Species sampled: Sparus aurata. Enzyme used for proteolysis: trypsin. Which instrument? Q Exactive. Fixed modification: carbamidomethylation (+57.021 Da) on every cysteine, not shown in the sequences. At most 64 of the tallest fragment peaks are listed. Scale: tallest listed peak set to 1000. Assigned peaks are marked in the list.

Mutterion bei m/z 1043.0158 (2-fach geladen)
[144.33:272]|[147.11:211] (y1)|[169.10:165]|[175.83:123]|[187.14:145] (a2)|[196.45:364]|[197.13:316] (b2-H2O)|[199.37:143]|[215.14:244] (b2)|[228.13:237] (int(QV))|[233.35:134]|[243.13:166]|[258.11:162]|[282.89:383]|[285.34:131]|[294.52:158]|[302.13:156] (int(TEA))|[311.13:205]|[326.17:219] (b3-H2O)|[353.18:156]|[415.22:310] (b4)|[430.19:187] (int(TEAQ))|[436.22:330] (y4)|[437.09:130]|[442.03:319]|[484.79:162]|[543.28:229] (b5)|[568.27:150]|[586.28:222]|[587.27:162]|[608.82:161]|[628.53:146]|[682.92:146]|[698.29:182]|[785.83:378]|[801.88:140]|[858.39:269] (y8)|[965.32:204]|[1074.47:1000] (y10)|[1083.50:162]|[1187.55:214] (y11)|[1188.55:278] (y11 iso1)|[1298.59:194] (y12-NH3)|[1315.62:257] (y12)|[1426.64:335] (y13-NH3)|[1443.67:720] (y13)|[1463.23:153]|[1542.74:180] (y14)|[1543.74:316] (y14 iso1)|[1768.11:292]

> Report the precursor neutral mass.
Result 2084.017 Da; calc: (m/z − 1.00728) × 2.

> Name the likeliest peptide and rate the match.
LTEAQVQQISESSTFSAMK [very high, 99%]

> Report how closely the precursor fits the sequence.
Compared with the calculated m/z (1043.0121), the error amounts to +3.6 ppm.

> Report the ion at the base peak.
The ion y10 accounts for m/z 1074.47: the last 10 residues (SESSTFSAMK), charge 1+.